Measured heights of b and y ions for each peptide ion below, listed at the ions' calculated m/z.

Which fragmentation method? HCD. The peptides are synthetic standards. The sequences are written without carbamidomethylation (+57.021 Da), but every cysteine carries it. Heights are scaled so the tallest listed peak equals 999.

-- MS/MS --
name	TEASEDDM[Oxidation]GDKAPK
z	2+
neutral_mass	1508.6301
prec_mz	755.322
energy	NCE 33
231.098:999 [b(2)+] 244.166:729 [y(2)+] 640.277:649 [y(12)++] 1279.547:360 [y(12)+] 604.759:290 [y(11)++] 1208.510:290 [y(11)+]
302.135:280 [b(3)+] 992.435:260 [y(9)+] 1266.479:250 [b(12)+] 443.298:220 [y(4)+] 315.203:210 [y(3)+] 762.381:180 [y(7)+]
877.408:160 [y(8)+] 1121.478:160 [y(10)+] 389.167:120 [b(4)+] 615.346:120 [y(6)+] 704.798:120 [y(13)++] 633.236:80 [b(6)+]
147.113:70 [y(1)+] 561.243:70 [y(10)++] 748.263:60 [b(7)+] 1067.347:60 [b(10)+] 496.721:50 [y(9)++] 1195.442:50 [b(11)+]

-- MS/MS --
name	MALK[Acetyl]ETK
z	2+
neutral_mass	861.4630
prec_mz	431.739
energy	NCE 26
731.430:999 [y(6)+] 660.393:889 [y(5)+] 203.085:380 [b(2)+] 547.309:360 [y(4)+] 248.160:130 [y(2)+] 330.700:130 [y(5)++]
377.203:80 [y(3)+] 147.113:50 [y(1)+] 366.219:50 [y(6)++] 316.169:40 [b(3)+] 486.274:20 [b(4)+] 615.317:10 [b(5)+]

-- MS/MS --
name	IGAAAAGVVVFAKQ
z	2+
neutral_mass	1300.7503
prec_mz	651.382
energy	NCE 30
147.076:999 [y(1)+] 847.504:599 [y(8)+] 242.150:579 [b(3)+] 918.541:519 [y(9)+] 989.578:450 [y(10)+] 493.277:410 [y(4)+]
691.414:340 [y(6)+] 313.187:300 [b(4)+] 275.171:290 [y(2)+] 592.345:290 [y(5)+] 384.224:210 [b(5)+] 346.208:190 [y(3)+]
171.113:160 [b(2)+] 455.261:130 [b(6)+] 790.482:120 [y(7)+] 611.351:110 [b(8)+] 1060.615:110 [y(11)+] 710.420:100 [b(9)+]
512.283:60 [b(7)+] 1188.674:60 [y(13)+] 956.556:50 [b(11)+]

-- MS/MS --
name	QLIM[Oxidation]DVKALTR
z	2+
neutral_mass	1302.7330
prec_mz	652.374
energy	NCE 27
531.802:999 [y(9)++] 242.150:833 [b(2)+] 949.514:833 [y(8)+] 1062.598:833 [y(9)+] 588.383:666 [y(5)+] 687.451:666 [y(6)+]
802.478:666 [y(7)+] 460.288:500 [y(4)+] 355.234:333 [b(3)+] 475.260:333 [y(8)++] 175.119:166 [y(1)+] 276.167:166 [y(2)+]
389.251:166 [y(3)+]

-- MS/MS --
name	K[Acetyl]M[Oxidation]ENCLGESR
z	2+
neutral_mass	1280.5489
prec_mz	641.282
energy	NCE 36
262.151:999 [y(2)+] 448.215:849 [y(4)+] 964.415:679 [y(8)+] 835.373:430 [y(7)+] 318.148:380 [b(2)+] 721.330:330 [y(6)+]
561.299:320 [y(5)+] 175.119:310 [y(1)+] 391.194:130 [y(3)+] 447.191:110 [b(3)+] 556.229:40 [y(9)++] 1111.451:40 [y(9)+]
1020.412:30 [b(8)+]

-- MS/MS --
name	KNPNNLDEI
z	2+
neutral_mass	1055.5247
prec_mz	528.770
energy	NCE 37
132.102:999 [y(1)+] 568.284:639 [b(5)+] 796.395:500 [b(7)+] 454.241:190 [b(4)+] 681.368:180 [b(6)+] 925.437:140 [b(8)+]
284.646:60 [b(5)++] 261.145:40 [y(2)+] 227.624:30 [b(4)++]

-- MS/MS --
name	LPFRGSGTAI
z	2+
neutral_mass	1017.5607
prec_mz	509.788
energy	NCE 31
887.473:999 [b(9)+] 905.484:999 [y(9)+] 132.102:989 [y(1)+] 816.436:759 [b(8)+] 203.139:689 [y(2)+] 453.246:669 [y(9)++]
808.431:519 [y(8)+] 715.389:240 [b(7)+] 211.144:190 [b(2)+] 408.722:120 [b(8)++] 444.240:100 [b(9)++] 514.314:70 [b(4)+]
658.367:70 [b(6)+] 661.363:70 [y(7)+]

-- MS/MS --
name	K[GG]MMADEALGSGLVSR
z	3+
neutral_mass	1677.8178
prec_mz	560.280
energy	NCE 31
675.378:999 [y(7)+] 891.370:609 [b(7)+] 531.325:270 [y(5)+] 820.333:250 [b(6)+] 618.357:240 [y(6)+] 788.462:150 [y(8)+]
361.219:140 [y(3)+] 474.303:80 [y(4)+] 175.119:60 [y(1)+] 262.151:60 [y(2)+] 446.189:40 [b(7)++] 576.263:40 [b(4)+]
410.670:30 [b(6)++] 374.186:20 [b(2)+] 394.735:20 [y(8)++] 502.731:20 [b(8)++] 505.226:20 [b(3)+] 1004.454:20 [b(8)+]

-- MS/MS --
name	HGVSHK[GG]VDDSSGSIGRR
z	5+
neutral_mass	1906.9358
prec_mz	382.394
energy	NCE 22
366.709:999 [y(7)++] 323.193:719 [y(6)++] 410.225:360 [y(8)++] 467.739:130 [y(9)++] 363.841:110 [b(9)+++] 487.744:100 [b(8)++]
294.682:90 [y(5)++] 545.257:90 [b(9)++] 525.252:80 [y(10)++] 588.773:60 [b(10)++] 464.239:50 [y(12)+++] 574.786:50 [y(11)++]
244.809:40 [y(7)+++] 259.627:40 [b(5)++] 325.498:40 [b(8)+++] 381.188:40 [b(4)+] 392.851:40 [b(10)+++] 430.230:40 [b(7)++]
518.247:40 [b(5)+] 175.119:30 [y(1)+] 251.166:30 [y(4)++] 380.696:30 [b(6)++] 273.819:20 [y(8)+++] 294.156:20 [b(3)+]
195.088:10 [b(2)+] 215.798:10 [y(6)+++] 312.162:10 [y(9)+++] 421.862:10 [b(11)+++]

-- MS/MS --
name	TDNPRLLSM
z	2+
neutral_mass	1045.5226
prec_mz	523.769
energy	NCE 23
237.090:999 [y(2)+] 810.447:973 [b(7)+] 716.412:815 [y(6)+] 830.455:815 [y(7)+] 150.058:683 [y(1)+] 217.082:526 [b(2)+]
897.479:447 [b(8)+] 449.243:210 [b(8)++] 415.731:184 [y(7)++] 331.125:158 [b(3)+] 405.727:131 [b(7)++] 945.482:105 [y(8)+]
697.363:79 [b(6)+] 584.279:53 [b(5)+] 358.710:26 [y(6)++] 619.360:26 [y(5)+]

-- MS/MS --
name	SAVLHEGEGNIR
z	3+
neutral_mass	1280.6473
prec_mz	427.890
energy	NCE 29
456.220:999 [y(8)++] 774.374:470 [y(7)+] 562.296:410 [y(10)++] 512.762:370 [y(9)++] 645.331:360 [y(6)+] 159.076:250 [b(2)+]
597.815:180 [y(11)++] 911.433:180 [y(8)+] 459.267:130 [y(4)+] 175.119:70 [y(1)+] 588.310:30 [y(5)+] 1024.517:30 [y(9)+]
258.145:20 [b(3)+] 288.203:20 [y(2)+] 402.246:20 [y(3)+]

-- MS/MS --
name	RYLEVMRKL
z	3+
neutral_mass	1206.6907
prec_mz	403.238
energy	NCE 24
562.298:999 [b(4)+] 547.338:749 [y(4)+] 433.256:519 [b(3)+] 323.707:509 [y(5)++] 538.805:410 [b(8)++] 646.407:370 [y(5)+]
320.172:210 [b(2)+] 416.298:140 [y(3)+] 132.102:130 [y(1)+] 661.367:120 [b(5)+] 274.173:90 [y(4)++] 388.228:90 [y(6)++]
775.449:80 [y(6)+] 474.758:60 [b(7)++] 281.653:50 [b(4)++] 260.197:20 [y(2)+] 526.302:20 [y(8)++]

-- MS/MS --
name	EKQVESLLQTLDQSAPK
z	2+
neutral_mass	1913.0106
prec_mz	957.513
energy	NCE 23
244.166:999 [y(2)+] 1100.595:829 [y(10)+] 1429.753:789 [y(13)+] 1300.711:719 [y(12)+] 987.511:699 [y(9)+] 859.452:579 [y(8)+]
927.515:529 [b(8)+] 1670.859:519 [b(15)+] 1528.822:480 [y(14)+] 645.320:460 [y(6)+] 530.293:440 [y(5)+] 386.203:380 [b(3)+]
1384.732:350 [b(12)+] 1055.573:300 [b(9)+] 1213.679:300 [y(11)+] 758.404:280 [y(7)+] 814.430:270 [b(7)+] 485.272:250 [b(4)+]
614.314:240 [b(5)+] 892.991:240 [y(16)++] 315.203:190 [y(3)+] 1656.880:180 [y(15)+] 402.235:170 [y(4)+] 828.944:150 [y(15)++]
1599.822:130 [b(14)+] 701.346:120 [b(6)+] 1156.621:120 [b(10)+] 147.113:110 [y(1)+] 258.145:110 [b(2)+] 1269.705:90 [b(11)+]